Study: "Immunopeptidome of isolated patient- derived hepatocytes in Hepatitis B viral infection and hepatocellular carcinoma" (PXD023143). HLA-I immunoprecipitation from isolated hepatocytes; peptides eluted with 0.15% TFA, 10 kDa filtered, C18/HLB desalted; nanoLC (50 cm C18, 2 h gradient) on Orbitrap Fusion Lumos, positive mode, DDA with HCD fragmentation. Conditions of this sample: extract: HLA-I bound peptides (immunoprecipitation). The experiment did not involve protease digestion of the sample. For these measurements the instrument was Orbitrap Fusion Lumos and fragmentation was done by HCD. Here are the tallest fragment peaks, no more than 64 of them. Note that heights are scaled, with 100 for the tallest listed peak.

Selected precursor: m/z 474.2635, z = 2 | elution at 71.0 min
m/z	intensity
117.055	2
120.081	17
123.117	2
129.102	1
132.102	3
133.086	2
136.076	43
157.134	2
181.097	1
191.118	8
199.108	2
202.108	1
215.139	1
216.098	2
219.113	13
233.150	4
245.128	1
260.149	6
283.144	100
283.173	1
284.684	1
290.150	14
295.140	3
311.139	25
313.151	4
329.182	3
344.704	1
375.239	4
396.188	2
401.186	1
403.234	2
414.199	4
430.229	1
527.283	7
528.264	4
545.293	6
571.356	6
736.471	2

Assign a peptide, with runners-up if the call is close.
FAAIPTNTL
Confidence: 99%
Not ruled out: none

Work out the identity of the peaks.
immonium F	120.081
y1	132.102
a2	191.118
y2-H2O	215.139
b2	219.113
y2	233.150
b3	290.150
internal-PTN-H2O	295.140
internal-PTN	313.151
y3-H2O	329.182
a4	375.239
b4	403.234
internal-PTNT	414.199
y4-H2O	430.229
y5-H2O	527.283
y5-NH3	528.264
y5	545.293

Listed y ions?
y1, y2 and y5.